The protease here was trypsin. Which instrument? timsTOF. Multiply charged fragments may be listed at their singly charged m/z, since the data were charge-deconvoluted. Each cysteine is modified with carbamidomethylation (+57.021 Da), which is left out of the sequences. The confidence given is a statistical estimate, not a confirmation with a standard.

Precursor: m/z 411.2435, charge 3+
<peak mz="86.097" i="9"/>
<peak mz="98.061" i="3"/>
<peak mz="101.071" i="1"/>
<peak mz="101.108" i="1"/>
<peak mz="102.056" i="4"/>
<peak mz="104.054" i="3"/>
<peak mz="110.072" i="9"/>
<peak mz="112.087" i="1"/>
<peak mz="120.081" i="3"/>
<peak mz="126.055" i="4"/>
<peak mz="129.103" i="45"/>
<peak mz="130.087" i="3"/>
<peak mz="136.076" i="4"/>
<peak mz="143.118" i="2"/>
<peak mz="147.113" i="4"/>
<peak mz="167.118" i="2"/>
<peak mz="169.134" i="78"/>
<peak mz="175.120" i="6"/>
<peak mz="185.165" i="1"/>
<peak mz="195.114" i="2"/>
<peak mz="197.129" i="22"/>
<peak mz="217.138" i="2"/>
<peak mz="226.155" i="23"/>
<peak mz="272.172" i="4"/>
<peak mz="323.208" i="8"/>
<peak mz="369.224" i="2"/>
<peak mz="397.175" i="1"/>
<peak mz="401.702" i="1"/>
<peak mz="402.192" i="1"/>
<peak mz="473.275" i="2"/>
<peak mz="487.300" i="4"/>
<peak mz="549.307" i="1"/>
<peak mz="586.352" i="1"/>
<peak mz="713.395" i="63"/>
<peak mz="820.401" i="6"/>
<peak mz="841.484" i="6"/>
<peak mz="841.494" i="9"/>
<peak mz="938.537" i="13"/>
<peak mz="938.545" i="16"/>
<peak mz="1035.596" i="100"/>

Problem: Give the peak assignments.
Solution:
  175.120 y1
  272.172 y2
  487.300 y4
  713.395 y6
  841.494 y7
  938.545 y8
  1035.596 y9
  197.129 b2
  169.134 a2
  167.118 int PP-CO
  195.114 int PP
  226.155 int PK
  323.208 int PPK
  549.307 int PPKPE
  101.108 immonium K
  102.056 immonium E
  112.087 immonium R-NH3

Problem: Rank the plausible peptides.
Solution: PVPPKPESKPR
Match confidence: 99%
Other contenders: n/a

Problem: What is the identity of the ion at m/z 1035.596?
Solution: The ion observed at m/z 1035.596 is y9. It represents the last 9 residues (PPKPESKPR), charge 1+.

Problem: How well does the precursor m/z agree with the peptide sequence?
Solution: Expected m/z 411.2434; deviation +0.2 ppm.